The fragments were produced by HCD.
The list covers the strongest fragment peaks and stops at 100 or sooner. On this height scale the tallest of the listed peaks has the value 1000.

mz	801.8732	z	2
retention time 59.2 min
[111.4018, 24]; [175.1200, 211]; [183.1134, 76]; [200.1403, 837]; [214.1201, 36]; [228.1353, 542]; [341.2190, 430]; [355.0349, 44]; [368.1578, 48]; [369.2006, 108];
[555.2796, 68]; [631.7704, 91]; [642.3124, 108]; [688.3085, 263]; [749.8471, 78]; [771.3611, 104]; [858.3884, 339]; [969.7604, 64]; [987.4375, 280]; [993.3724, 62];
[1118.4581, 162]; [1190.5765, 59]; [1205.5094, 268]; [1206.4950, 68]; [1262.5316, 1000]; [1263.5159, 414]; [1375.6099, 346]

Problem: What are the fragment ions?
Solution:
175.12 → y1+ +R
369.20 → y3+ +GH
555.28 → y4+ +W
642.31 → y5+ +S
771.36 → y6+ +E
858.39 → y7+ +S
987.44 → y8+ +E
1205.51 → y10+ +SM
1262.53 → y11+ +G
631.77 → y11++
1375.61 → y12+ +L
688.31 → y12++
228.14 → b2+ +NL
341.22 → b3+ +L
200.14 → a2+

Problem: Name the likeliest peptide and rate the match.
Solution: {"NLLGSMESESWGHR": "confident"}

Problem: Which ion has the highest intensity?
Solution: Peak at m/z 1262.5316, assigned y11+: the last 11 residues (GSMESESWGHR), charge 1+.

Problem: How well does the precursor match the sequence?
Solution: The calculated m/z equals 801.8701; accordingly, the error equals +3.9 ppm.

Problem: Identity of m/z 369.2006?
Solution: m/z 369.2006: y3+, the last 3 residues (GHR), charge 1+.

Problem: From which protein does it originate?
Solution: KN motif and ankyrin repeat domain-containing protein 4 (KANK4, Q5T7N3), residues 435 to 448.